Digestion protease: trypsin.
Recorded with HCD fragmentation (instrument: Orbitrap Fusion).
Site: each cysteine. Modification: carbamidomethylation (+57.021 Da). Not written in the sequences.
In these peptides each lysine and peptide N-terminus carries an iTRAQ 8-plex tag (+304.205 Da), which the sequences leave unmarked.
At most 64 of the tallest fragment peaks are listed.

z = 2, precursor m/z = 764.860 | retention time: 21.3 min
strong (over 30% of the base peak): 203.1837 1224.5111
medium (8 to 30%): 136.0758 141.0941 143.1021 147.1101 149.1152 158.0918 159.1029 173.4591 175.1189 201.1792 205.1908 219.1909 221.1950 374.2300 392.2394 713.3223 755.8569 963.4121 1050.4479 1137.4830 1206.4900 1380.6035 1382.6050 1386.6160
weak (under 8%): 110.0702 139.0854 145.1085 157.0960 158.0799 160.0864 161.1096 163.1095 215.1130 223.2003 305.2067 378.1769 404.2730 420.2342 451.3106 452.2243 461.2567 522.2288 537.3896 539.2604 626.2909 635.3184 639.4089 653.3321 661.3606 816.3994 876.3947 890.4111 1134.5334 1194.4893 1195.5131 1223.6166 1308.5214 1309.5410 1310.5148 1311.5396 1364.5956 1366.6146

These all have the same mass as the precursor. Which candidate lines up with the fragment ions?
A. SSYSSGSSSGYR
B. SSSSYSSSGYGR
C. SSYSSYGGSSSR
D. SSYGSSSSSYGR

Answer: B

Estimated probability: 0.99
Marked peaks: 136.0758: imm Y, 158.0918: y1-17, 175.1189: y1, 215.1130: y2-17, 378.1769: y3-17, 392.2394: b1, 452.2243: y4, 522.2288: y5-17, 539.2604: y5, 626.2909: y6, 635.3184: b4-18, 653.3321: b4, 713.3223: y7, 755.8569: parent-18^2, 816.3994: b5, 876.3947: y8, 963.4121: y9, 1050.4479: y10, 1134.5334: b9, 1137.4830: y11